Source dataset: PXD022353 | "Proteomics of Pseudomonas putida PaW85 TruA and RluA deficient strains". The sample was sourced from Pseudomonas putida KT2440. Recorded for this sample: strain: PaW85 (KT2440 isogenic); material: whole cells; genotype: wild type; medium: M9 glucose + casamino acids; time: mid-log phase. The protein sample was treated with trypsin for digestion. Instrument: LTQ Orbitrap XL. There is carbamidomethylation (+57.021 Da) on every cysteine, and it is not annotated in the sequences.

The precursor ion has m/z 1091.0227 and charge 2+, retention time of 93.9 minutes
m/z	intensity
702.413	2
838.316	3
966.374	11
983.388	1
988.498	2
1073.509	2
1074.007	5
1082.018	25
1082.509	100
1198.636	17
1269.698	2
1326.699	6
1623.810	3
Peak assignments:
y6	702.413
b7-17	838.316
b9-17	966.374
b9	983.388
y9	988.498
precursor-18^2	1082.018
precursor-17^2	1082.509
y11	1198.636
y12	1269.698
y13	1326.699
y15	1623.810
Assignment: QGKEDCHGAPLGNDEIALTR, 0.90
Modifications: only the fixed ones | Theoretical neutral mass: 2180.0280 Da | Measured neutral mass: 2180.031 Da | Order not fixed by the main ion series: Q1-D5, C6-H7, P10-L11, G12-D14, E15-R20